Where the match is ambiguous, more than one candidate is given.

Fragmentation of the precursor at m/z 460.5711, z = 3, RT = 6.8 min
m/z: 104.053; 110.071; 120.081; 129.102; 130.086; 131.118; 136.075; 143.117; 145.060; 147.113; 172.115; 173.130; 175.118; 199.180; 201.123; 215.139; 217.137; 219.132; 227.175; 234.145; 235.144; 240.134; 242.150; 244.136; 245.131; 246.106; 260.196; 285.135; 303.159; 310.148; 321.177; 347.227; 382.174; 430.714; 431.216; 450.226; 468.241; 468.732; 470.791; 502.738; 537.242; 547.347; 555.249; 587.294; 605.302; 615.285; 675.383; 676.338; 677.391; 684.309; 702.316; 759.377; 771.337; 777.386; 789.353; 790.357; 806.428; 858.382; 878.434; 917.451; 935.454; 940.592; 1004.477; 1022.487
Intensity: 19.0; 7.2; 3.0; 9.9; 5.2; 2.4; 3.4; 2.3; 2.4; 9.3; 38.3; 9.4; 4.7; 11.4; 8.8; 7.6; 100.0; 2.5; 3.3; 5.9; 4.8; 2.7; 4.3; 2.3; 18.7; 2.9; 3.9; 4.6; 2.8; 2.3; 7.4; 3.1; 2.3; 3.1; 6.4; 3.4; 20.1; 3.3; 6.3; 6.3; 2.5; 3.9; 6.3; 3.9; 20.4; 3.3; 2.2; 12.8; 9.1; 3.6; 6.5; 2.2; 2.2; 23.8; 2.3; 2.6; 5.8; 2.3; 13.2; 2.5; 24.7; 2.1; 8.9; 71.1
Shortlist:
#1 MIISGTTAHFSSK	99%
Modified residues: none | Elemental formula: C60H98N16O19S | Precursor error: -0.0 ppm | Intensity explained: 73% | Measured neutral mass: 1378.691 Da | Order not shown by the fragments: M1-I2
Matched peaks: 104.053 M immonium; 110.071 H immonium; 120.081 F immonium; 129.102 y1-18; 130.086 y1-17; 145.060 internal-SG; 147.113 y1; 173.130 internal-IS-28; 199.180 internal-II-28; 201.123 internal-IS; 217.137 a2; 227.175 internal-II; 234.145 y2; 245.131 b2; 246.106 internal-SGT; 285.135 internal-HF; 310.148 internal-TAH; 321.177 y3; 430.714 y8-18^2; 468.241 y4; 502.738 y10-18^2; 587.294 y5-18; 605.302 y5; 676.338 y6; 759.377 y7-18; 777.386 y7; 878.434 y8; 917.451 y9-18; 935.454 y9; 1004.477 y10-18; 1022.487 y10

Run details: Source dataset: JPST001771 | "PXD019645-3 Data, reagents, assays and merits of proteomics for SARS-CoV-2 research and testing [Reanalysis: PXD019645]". Sample details: material: cells. The protease here was trypsin. Tandem mass spectra were obtained on Orbitrap Fusion Lumos.